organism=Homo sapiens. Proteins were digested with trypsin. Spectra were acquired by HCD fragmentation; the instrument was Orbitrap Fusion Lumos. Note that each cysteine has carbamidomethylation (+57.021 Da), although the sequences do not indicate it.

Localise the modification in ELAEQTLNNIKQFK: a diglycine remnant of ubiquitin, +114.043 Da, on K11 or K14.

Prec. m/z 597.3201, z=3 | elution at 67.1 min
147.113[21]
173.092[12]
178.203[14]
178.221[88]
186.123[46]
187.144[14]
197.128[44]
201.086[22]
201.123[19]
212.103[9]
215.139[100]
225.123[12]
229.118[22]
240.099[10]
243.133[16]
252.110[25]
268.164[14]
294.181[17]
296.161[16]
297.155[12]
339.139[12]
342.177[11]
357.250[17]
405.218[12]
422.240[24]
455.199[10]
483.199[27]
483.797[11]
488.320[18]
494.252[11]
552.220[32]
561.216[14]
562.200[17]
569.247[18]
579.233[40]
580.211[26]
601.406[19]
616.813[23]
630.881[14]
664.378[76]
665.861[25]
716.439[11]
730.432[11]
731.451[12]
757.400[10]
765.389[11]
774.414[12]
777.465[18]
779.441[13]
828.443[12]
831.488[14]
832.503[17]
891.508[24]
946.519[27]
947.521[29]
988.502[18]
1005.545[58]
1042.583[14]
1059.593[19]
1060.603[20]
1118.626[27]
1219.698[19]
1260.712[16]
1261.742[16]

Site = K11; peptide = ELAEQTLNNIK[GG]QFK. The fragment evidence, y1 at 147.113, y2 at 294.181 and y3 at 422.240, agrees with K11 but not with K14.

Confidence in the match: high, 99%
Fragment assignments: y1 147.113, a2 215.139, b2-H2O 225.123, b2 243.133, y2 294.181, b3-H2O 296.161, internal LNN 342.177, y3-NH3 405.218, y3 422.240, y4 664.378, y10-NH3 2+ 665.861, y12 2+ 774.414, y5 777.465, y6 891.508, y7 1005.545, y8 1118.626, y9 1219.698